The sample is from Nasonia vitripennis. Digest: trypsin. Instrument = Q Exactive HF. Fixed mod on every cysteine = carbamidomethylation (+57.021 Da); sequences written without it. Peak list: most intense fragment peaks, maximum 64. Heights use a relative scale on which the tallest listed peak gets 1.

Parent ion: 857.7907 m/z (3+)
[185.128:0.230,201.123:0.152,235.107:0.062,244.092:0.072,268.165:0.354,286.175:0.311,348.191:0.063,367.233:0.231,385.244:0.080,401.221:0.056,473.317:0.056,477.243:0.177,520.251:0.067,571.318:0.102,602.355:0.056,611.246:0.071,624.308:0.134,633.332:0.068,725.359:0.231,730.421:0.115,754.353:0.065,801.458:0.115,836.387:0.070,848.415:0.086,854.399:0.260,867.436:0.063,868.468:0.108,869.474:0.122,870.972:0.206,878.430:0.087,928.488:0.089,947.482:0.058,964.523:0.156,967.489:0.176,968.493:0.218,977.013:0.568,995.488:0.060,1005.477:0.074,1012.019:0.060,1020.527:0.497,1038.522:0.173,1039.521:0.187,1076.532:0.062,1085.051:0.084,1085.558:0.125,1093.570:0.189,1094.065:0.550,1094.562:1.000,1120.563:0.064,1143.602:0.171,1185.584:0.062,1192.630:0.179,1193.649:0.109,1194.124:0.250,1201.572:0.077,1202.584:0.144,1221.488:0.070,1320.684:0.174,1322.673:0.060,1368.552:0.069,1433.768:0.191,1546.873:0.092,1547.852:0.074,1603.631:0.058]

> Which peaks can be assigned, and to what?
- 473.317: y4
- 602.355: y5
- 730.421: y6
- 801.458: y7
- 964.523: y8
- 1093.570: y9
- 1192.630: y10
- 1320.684: y11
- 1433.768: y12
- 1546.873: y13
- 870.972: y15²⁺
- 928.488: y16²⁺
- 977.013: y17²⁺
- 1020.527: y18²⁺
- 1094.065: y19²⁺
- 1143.602: y20²⁺
- 1194.124: y21²⁺
- 185.128: b2
- 286.175: b3
- 385.244: b4
- 1085.558: b20²⁺
- 947.482: y8-NH3
- 1076.532: y9-NH3
- 968.493: y17-NH3²⁺
- 1012.019: y18-NH3²⁺
- 1085.051: y19-H2O²⁺
- 268.165: b3-H2O
- 367.233: b4-H2O
- 201.123: internal-TV
- 235.107: internal-FS
- 348.191: internal-TVF
- 520.251: internal-PDGHL
- 633.332: internal-PDGHLL
- 1094.562: y19²⁺ M+1

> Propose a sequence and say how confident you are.
1) AITVFSPDGHLLQVEYAQEAVRK | confident
Another precursor seems to contribute: GGEATRM(ox)EENEFYAIETFGSTGR, 3+, precursor 856.72. Ions: b3 244.092, y5 477.243, y6 624.308, y7 725.359, y8 854.399, y9 967.489, y10 1038.522